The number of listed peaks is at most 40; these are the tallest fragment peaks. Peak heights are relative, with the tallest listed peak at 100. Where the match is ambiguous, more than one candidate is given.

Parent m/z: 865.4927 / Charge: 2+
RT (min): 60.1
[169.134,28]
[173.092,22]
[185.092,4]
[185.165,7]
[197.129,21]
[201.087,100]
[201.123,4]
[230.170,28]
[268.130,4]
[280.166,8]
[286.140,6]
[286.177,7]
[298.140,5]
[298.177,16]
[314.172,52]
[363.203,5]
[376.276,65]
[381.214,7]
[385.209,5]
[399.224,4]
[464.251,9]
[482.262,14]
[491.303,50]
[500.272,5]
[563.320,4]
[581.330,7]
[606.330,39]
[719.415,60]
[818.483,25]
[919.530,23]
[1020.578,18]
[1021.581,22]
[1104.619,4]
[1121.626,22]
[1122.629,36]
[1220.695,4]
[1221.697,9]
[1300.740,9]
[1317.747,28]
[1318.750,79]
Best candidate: AEIVPVTTTVLDDK[+229.1629]
Reliability: high
Alternative assignments: nothing close
Bond coverage: 12 of 13; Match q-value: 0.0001; Protein match: 3-ketoacyl-CoA thiolase A, peroxisomal (Acaa1a, Q921H8); Position in protein: 221-234; Taxon: Mus musculus; Observed mass: 1728.971 Da
Ion assignments:
376.276: y1
491.303: y2
606.330: y3
719.415: y4
818.483: y5
919.530: y6
1020.578: y7
1121.626: y8
1220.695: y9
1317.747: y10
201.087: b2
314.172: b3
173.092: a2
286.177: a3
169.134: internal VP-28
197.129: internal VP
201.123: internal VT
280.166: internal PVT-18
298.177: internal PVT
399.224: internal PVTT
500.272: internal PVTTT
230.170: cleaved tag
1021.581: y7 13C

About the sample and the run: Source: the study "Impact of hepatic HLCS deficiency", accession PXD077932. Species of origin: Mus musculus. Sample conditions: run type: fraction series; material: liver; genotype: Hlcs floxed; time: 24 h fasted; tmt mix: eGFP-injected control and iCre-injected Hlcs liver knockout; fraction: 19. The proteins had been digested by trypsin. The measurements used Orbitrap Fusion Lumos as the mass spectrometer and HCD for fragmentation.